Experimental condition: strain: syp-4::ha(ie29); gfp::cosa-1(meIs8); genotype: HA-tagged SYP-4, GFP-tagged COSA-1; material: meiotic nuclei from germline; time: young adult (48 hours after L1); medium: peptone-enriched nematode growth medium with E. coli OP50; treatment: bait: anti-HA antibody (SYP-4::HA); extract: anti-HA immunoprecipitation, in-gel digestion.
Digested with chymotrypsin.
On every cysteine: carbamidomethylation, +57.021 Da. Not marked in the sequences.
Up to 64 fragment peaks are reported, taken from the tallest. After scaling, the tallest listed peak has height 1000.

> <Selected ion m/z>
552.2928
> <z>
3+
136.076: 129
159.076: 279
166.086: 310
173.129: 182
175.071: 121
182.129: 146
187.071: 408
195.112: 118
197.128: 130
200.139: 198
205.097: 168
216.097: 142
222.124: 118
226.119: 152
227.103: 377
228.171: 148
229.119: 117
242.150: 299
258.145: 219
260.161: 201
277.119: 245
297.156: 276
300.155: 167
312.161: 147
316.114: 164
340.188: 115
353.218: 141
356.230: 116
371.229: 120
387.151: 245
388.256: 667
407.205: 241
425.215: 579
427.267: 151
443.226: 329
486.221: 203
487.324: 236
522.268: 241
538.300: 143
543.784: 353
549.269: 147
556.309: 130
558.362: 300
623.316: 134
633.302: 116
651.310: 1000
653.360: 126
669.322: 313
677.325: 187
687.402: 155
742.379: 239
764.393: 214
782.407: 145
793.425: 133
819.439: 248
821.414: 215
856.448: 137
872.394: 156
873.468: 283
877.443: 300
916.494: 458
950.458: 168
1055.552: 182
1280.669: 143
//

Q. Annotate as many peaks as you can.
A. y2 at 260.161 | y3 at 388.256 | y4 at 487.324 | y5 at 558.362 | y6 at 687.402 | y8 at 873.468 | b2 at 187.071 | b4 at 443.226 | b6 at 669.322 | b7 at 782.407 | y2-H2O at 242.150 | y3-NH3 at 371.229 | y8-NH3 at 856.448 | b3-H2O at 297.156 | b4-H2O at 425.215 | b5-H2O at 522.268 | b6-H2O at 651.310 | b7-H2O at 764.393 | b8-H2O at 821.414 | b9-H2O at 950.458 | a2 at 159.076 | QP internal at 226.119 | PE internal at 227.103 | VK internal at 228.171 | EIG internal at 300.155 | GEE internal at 316.114 | PEI internal at 340.188 | VKQ internal at 356.230 | GEEA internal at 387.151 | AVKQ internal at 427.267

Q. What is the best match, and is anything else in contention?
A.
* EGKQPEIGEEAVKQL (confidence 99%)